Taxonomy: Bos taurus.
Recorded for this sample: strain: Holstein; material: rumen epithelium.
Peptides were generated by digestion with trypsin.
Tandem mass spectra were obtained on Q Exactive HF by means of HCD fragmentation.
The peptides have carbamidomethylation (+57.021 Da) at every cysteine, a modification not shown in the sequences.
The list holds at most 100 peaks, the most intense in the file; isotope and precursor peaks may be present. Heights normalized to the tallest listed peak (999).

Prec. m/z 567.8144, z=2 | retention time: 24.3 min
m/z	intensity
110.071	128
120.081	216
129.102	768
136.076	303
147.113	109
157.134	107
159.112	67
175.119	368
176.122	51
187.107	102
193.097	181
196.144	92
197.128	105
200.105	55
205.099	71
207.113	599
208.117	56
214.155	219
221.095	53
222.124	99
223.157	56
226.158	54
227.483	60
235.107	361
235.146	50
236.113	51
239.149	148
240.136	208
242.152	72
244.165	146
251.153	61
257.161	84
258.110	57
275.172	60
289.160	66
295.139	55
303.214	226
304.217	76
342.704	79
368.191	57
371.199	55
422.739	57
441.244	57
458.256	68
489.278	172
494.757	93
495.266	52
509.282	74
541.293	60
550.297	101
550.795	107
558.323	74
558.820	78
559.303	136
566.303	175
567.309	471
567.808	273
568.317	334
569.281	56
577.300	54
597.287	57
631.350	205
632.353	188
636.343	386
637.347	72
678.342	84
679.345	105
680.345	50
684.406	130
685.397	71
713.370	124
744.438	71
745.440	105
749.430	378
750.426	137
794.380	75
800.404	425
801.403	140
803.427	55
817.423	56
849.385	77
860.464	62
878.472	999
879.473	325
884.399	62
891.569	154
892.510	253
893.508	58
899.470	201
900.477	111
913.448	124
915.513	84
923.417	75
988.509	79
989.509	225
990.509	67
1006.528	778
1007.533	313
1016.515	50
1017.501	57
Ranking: {"KQELFSNLR": "confident, 99%"}
Mods: none
Chemical formula: C50H83N15O15
Mass error: -4.5 ppm
Cleavages seen: 6 of 8
Residues whose order the peaks leave open: S6-L8
Identified fragments:
* 175.119 = y1
* 489.278 = y4
* 636.343 = y5
* 749.430 = y6
* 878.472 = y7
* 1006.528 = y8
* 257.161 = b2
* 860.464 = y7-H2O
* 989.509 = y8-NH3
* 239.149 = b2-H2O
* 240.136 = b2-NH3
* 368.191 = b3-H2O
* 559.303 = precursor-NH3++
* 120.081 = imm F
* 176.122 = y1 iso1
* 637.347 = y5 iso1
* 879.473 = y7 iso1
* 990.509 = y8-NH3 iso1
* 1007.533 = y8 iso1